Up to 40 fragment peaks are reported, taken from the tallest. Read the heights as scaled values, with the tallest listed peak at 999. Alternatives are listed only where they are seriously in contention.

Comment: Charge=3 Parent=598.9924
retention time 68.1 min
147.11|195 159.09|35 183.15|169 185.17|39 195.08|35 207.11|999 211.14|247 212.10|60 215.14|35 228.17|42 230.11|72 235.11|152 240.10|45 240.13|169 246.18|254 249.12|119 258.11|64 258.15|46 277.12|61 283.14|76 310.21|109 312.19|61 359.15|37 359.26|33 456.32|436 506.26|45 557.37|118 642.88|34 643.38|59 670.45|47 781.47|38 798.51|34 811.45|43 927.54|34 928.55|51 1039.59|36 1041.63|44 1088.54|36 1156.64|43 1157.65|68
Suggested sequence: AYFEKTQEQLTPLVK, 99%
Mods: none
Calculated mass: 1793.9564 Da
Matched intensity: 86%
Bond coverage: 10 of 14
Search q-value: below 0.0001
Species: Equus caballus
Residues whose order the peaks leave open: A1-Y2, F3-E4, K5-Q7
Annotated peaks: 147.11 = y1; 246.18 = y2; 359.26 = y3; 456.32 = y4; 557.37 = y5; 670.45 = y6; 798.51 = y7; 927.54 = y8; 642.88 = y11²⁺; 235.11 = b2; 228.17 = y2-H2O; 207.11 = a2; 183.15 = internal-PL-CO; 211.14 = internal-PL; 212.10 = internal-TQ-H2O; 215.14 = internal-LT; 230.11 = internal-TQ; 240.10 = internal-QE-H2O; 240.13 = internal-EK-H2O; 249.12 = internal-FE-CO; 258.11 = internal-QE; 258.15 = internal-EK; 277.12 = internal-FE; 310.21 = internal-PLV; 312.19 = internal-LTP; 359.15 = internal-TQE; 506.26 = internal-FEKT

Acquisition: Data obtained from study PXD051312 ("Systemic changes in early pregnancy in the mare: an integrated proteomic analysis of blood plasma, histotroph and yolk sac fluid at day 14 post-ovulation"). The sample originates from Equus caballus. Peptides were produced with trypsin as the protease. The fragmentation method was HCD.